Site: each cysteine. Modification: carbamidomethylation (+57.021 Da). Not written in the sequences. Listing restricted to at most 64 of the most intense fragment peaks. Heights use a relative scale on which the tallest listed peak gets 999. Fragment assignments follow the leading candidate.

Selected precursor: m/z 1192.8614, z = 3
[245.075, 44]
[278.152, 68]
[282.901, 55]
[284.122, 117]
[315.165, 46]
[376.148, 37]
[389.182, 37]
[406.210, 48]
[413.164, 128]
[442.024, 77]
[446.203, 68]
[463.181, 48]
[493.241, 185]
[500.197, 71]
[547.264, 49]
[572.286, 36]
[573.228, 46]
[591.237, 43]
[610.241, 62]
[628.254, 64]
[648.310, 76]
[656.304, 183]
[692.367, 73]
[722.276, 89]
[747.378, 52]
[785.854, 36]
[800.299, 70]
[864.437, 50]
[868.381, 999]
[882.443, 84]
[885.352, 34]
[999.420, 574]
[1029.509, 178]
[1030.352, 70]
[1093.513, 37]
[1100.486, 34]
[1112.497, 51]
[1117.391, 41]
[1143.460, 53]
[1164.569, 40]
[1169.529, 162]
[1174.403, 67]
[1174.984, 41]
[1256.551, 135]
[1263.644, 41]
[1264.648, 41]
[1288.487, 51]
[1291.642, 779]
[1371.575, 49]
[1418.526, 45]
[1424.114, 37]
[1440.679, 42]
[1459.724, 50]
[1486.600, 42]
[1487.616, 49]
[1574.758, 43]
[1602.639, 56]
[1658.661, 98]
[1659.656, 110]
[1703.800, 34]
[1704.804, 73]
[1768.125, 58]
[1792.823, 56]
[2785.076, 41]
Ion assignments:
* 868.381 = y7
* 1291.642 = b11
* 999.420 = y8
* 493.241 = y4
* 656.304 = y5
* 1029.509 = b9
* 1169.529 = y10
* 1256.551 = y11
* 413.164 = int(PADE)
* 284.122 = int(PAD)
* 1659.656 = y15+i
* 1658.661 = y15
* 722.276 = int(PDYSQM)
* 882.443 = b8
* 500.197 = int(PADES)
* 446.203 = b4
* 278.152 = y2
* 628.254 = int(PADESQ)
* 1143.460 = y21^2
* 1112.497 = y9
* 1459.724 = b13
* 864.437 = b8-H2O
* 1371.575 = y12
* 1487.616 = y13+i
* 547.264 = int(HFYV)
* 463.181 = int(PDYS)
* 406.210 = y3
* 315.165 = b3
* 245.075 = int(DE)
* 591.237 = int(PDYSQ)
* 1574.758 = b14
* 1486.600 = y13
* 1264.648 = a11+i
* 1263.644 = a11
* 376.148 = int(PDY)
* 389.182 = y3-NH3
* 885.352 = y16-NH3^2
* 1703.800 = b15
Best match: VTNMVVTHFYVPADESQGDDDSGIMPDYSQMK, probability 0.99
Mods: none
Molecular formula: C153H230N38O55S3
Monoisotopic mass: 3575.5531 Da
Error: +2.6 ppm
Intensity explained: 78%
Backbone bonds with an ion: 20 of 31

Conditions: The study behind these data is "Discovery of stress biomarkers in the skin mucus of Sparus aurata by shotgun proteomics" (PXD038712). The sample comes from Sparus aurata. The enzyme used for digestion was trypsin. Instrument = Q Exactive.